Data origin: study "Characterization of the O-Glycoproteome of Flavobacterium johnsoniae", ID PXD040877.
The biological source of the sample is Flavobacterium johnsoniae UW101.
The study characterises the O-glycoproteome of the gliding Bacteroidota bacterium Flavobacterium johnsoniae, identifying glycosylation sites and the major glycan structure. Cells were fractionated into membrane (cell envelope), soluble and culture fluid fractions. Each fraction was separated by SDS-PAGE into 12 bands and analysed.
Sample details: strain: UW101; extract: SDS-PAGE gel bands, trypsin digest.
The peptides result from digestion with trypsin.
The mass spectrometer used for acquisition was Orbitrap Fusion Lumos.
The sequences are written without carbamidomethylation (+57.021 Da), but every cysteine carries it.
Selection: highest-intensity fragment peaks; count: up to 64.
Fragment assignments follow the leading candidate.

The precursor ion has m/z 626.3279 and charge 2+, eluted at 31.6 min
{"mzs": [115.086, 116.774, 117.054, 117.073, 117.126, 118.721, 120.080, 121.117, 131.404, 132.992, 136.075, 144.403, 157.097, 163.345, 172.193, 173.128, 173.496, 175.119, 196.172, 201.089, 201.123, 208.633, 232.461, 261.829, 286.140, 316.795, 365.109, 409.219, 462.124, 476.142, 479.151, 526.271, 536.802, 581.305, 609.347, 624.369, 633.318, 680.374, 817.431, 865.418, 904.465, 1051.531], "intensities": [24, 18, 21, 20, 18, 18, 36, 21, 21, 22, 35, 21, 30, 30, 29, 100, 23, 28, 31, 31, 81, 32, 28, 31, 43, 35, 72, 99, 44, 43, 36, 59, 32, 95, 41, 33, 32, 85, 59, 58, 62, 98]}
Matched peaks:
175.12,y1
581.31,y5
680.37,y6
817.43,y7
409.22,y7++
904.47,y8
1051.53,y9
526.27,y9++
201.12,b2
173.13,a2
120.08,F immonium
136.08,Y immonium
Possible peptides:
1. TVFSHVYAATR | 0.99
Calculated mass: 1250.6408 Da
Precursor mass error: +0.4 ppm
Matched intensity: 47%
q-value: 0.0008
Order taken from the database: T1-V2, Y7-T10